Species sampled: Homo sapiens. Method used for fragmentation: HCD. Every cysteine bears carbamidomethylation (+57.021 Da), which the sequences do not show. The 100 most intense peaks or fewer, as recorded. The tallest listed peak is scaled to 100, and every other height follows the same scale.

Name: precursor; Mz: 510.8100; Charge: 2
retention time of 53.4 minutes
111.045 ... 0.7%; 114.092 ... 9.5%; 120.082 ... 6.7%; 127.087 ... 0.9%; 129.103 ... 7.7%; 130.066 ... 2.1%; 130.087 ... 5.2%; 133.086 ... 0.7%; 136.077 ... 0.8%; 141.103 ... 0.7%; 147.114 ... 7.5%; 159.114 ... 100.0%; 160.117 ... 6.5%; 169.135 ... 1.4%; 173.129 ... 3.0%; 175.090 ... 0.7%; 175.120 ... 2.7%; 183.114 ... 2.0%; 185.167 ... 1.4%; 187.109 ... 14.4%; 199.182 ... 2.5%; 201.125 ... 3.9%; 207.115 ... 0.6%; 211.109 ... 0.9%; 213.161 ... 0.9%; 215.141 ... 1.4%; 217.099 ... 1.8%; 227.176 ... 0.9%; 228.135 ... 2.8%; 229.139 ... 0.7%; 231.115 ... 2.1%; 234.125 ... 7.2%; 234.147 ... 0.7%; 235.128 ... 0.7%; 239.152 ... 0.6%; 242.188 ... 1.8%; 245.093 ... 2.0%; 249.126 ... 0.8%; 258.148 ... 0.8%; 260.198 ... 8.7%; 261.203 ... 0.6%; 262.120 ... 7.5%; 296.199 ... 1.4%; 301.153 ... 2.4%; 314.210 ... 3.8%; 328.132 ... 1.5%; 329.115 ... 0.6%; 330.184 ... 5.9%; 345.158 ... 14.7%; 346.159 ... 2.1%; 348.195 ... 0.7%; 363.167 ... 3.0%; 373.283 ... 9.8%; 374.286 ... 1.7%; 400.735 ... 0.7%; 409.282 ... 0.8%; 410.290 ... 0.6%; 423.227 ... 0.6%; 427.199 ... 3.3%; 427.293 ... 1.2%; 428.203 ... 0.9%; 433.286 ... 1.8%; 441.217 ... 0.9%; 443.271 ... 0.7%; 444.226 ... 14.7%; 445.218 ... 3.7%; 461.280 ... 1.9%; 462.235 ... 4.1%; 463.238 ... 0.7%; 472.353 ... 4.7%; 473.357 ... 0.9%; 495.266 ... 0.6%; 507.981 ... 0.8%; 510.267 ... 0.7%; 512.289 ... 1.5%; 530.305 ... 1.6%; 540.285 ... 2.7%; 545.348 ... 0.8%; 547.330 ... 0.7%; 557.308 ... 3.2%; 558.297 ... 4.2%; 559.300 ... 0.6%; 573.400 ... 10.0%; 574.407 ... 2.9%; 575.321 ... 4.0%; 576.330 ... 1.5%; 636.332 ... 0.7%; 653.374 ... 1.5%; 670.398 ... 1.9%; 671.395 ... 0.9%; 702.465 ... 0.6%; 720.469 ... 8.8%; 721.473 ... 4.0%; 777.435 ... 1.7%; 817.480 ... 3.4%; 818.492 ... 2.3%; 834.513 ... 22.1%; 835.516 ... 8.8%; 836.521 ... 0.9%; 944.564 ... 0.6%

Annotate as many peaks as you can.
147.11 = y1, 260.20 = y2, 373.28 = y3, 472.35 = y4, 573.40 = y5, 720.47 = y6, 834.51 = y7, 187.11 = b2, 301.15 = b3, 129.10 = y1-H2O, 130.09 = y1-NH3, 242.19 = y2-H2O, 702.47 = y6-H2O, 817.48 = y7-NH3, 159.11 = a2, 173.13 = int. TV-CO, 183.11 = int. TV-H2O, 185.17 = int. VI-CO, 199.18 = int. IL-CO, 201.13 = int. TV, 213.16 = int. VI, 227.18 = int. IL, 231.12 = int. FT-H2O, 234.13 = int. NF-CO, 249.13 = int. FT, 262.12 = int. NF, 296.20 = int. TVI-H2O, 314.21 = int. TVI, 330.18 = int. FTV-H2O, 345.16 = int. NFT-H2O, 348.20 = int. FTV, 363.17 = int. NFT, 427.29 = int. TVIL, 461.28 = int. FTVI, 462.24 = int. VNFT, 120.08 = F immonium, 160.12 = a2 M+1, 235.13 = int. NF-CO M+1, 261.20 = y2 M+1, 346.16 = int. NFT-H2O M+1, 374.29 = y3 M+1, 463.24 = int. VNFT M+1, 473.36 = y4 M+1, 574.41 = y5 M+1, 721.47 = y6 M+1, 835.52 = y7 M+1, 836.52 = y7 M+2

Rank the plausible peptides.
SVNFTVILK (very high, 99%)

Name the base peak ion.
m/z 159.114 represents a2, namely the first 2 residues (SV), charge 1+, minus CO.